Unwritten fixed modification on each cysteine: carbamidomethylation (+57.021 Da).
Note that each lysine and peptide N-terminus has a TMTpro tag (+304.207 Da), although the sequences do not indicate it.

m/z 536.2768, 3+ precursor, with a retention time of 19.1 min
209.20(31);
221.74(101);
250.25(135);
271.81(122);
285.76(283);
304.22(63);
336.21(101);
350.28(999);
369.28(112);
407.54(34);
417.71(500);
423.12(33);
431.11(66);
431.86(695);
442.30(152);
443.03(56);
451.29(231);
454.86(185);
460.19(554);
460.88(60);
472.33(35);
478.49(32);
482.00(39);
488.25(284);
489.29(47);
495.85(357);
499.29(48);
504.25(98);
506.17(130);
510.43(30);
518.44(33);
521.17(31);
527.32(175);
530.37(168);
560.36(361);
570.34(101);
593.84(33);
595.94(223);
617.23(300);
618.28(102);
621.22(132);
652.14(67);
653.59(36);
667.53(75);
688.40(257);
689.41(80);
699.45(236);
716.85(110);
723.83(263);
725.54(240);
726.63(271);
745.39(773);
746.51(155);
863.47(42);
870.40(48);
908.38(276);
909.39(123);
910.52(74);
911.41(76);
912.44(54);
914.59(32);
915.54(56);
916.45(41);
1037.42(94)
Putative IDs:
1. HGAEYGAEALER, firm
Modified residues: only the fixed ones
Chemical formula: C63[13C]7H108N18[15N]2O23
Theoretical neutral mass: 1605.8072 Da
Precursor mass error: +0.9 ppm
Intensity explained: 70%
Neutral mass: 1605.809 Da
Termini: one end was not made by the enzyme
Order not fixed by the main ion series: none
Identified fragments: y3^2 at 209.20, b1^2 at 221.74, b2^2 at 250.25, b3^2 at 285.76, y2 at 304.22, b4^2 at 350.28, b5^2 at 431.86, b1 at 442.30, b6-H2O^2 at 451.29, y8^2 at 454.86, b6^2 at 460.19, y4 at 488.25, y4 M+1 at 489.29, b7^2 at 495.85, b2 at 499.29, precursor-H2O^3 at 530.37, b8^2 at 560.36, b3 at 570.34, b9^2 at 595.94, y5 at 617.23, y5 M+1 at 618.28, y6 at 688.40, y6 M+1 at 689.41, b4 at 699.45, b11^2 at 716.85, y7 at 745.39, y7 M+1 at 746.51, y8 at 908.38, y8 M+1 at 909.39, y9 at 1037.42

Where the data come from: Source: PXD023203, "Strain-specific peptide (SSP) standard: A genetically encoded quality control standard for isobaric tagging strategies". The sample was taken from Mus musculus. A TMTpro 16-plex reference sample built from liver proteomes of eight genetically divergent mouse strains serves as a standard to measure reporter-ion interference, using peptides carrying strain-specific missense variants. The same mixed standard was injected in triplicate with three acquisition methods (high-resolution MS2, SPS-MS3, real-time-search MS3), each with and without FAIMS ion mobility. The digestion used trypsin. Instrument: Orbitrap Eclipse, CID. Expect fragment mass errors of up to 0.5 m/z.